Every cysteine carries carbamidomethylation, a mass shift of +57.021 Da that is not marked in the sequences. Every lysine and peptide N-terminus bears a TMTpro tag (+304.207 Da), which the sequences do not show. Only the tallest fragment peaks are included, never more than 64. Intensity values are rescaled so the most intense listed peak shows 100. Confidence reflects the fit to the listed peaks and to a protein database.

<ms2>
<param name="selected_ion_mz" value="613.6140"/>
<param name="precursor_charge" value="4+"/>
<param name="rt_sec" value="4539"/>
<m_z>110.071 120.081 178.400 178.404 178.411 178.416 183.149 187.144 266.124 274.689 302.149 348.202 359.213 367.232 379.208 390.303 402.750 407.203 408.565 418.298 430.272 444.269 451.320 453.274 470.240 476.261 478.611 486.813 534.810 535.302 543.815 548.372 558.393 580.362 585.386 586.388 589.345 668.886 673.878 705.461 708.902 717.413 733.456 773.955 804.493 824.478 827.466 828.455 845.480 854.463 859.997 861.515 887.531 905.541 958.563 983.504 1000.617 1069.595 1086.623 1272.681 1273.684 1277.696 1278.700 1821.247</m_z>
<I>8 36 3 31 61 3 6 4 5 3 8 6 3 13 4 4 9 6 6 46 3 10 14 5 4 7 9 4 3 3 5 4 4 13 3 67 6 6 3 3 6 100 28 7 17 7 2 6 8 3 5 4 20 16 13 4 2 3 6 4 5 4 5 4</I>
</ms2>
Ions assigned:
m/z 110.071: Imm-H
m/z 120.081: Imm-F
m/z 266.124: int(HQ)
m/z 348.202: int(PIH)
m/z 359.213: y3++
m/z 379.208: int(IHQ)
m/z 390.303: a1
m/z 408.565: y7+++
m/z 418.298: b1
m/z 451.320: y1
m/z 476.261: int(PIHQ)
m/z 478.611: y9+++
m/z 534.810: y6-H2O++
m/z 535.302: y6-NH3++
m/z 543.815: y6++
m/z 558.393: a3
m/z 580.362: y2
m/z 586.388: b3
m/z 589.345: int(PIHQL)
m/z 668.886: y8++
m/z 705.461: a4
m/z 708.902: y9-NH3++
m/z 733.456: b4
m/z 773.955: y10++
m/z 804.493: b5
m/z 824.478: y11++
m/z 827.466: y4-H2O
m/z 828.455: y4-NH3
m/z 845.480: y4
m/z 859.997: y12++
m/z 887.531: b6-H2O
m/z 905.541: b6
m/z 958.563: y5
m/z 1000.617: b7-H2O
m/z 1069.595: y6-NH3
m/z 1086.623: y6
Ranked matches:
  LPAFATIPIHQLQHEK (99%)
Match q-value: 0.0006
Species: Homo sapiens
Residues the ladder does not order: P2-A3

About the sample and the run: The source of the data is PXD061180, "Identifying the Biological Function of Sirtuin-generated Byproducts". Species: Homo sapiens. Sample conditions: strain: HCT116; material: cell lysate; extract: soluble fraction after 48-58 °C heat gradient; multiplexed treatments: water control, O-acetyl-ADP-ribose, ADP-ribose, nicotinamide, NAD, AMP (1 mM each). The digest was prepared with trypsin. Tandem mass spectra were obtained on Orbitrap Fusion Lumos by means of HCD fragmentation.